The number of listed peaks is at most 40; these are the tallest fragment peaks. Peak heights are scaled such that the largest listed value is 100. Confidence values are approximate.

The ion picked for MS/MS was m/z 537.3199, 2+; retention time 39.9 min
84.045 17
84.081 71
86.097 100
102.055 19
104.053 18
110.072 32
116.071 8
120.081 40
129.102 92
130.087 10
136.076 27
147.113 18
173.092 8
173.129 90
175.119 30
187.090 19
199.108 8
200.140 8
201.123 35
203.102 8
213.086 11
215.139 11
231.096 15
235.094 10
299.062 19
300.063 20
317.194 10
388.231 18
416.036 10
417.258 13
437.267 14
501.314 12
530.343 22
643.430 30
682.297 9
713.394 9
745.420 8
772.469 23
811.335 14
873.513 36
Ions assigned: [(84.045, "imm. E-H2O"), (84.081, "imm. K-NH3"), (86.097, "imm. L/I"), (102.055, "imm. E"), (129.102, "y1-H2O"), (130.087, "y1-NH3"), (147.113, "y1"), (173.129, "a2"), (201.123, "b2"), (203.102, "int. TE-CO"), (213.086, "int. TE-H2O"), (215.139, "int. LT"), (231.096, "int. TE"), (417.258, "y3"), (437.267, "y7²⁺"), (530.343, "y4"), (643.430, "y5"), (772.469, "y6"), (873.513, "y7")]
What it could be:
1) SLTELINRK - very strong
Theoretical neutral mass: 1072.6241 Da
Precursor error: +1.1 ppm
Bonds covered: 6 of 8
Organism: Dreissena polymorpha
Precursor neutral mass: 1072.625 Da
Stretches of unproven order: S1-L2, N7-R8

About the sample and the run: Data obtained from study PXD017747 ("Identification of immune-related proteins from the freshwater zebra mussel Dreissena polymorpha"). The sample comes from Dreissena polymorpha. Proteins were subjected to digestion with trypsin. MS instrument: Q Exactive HF.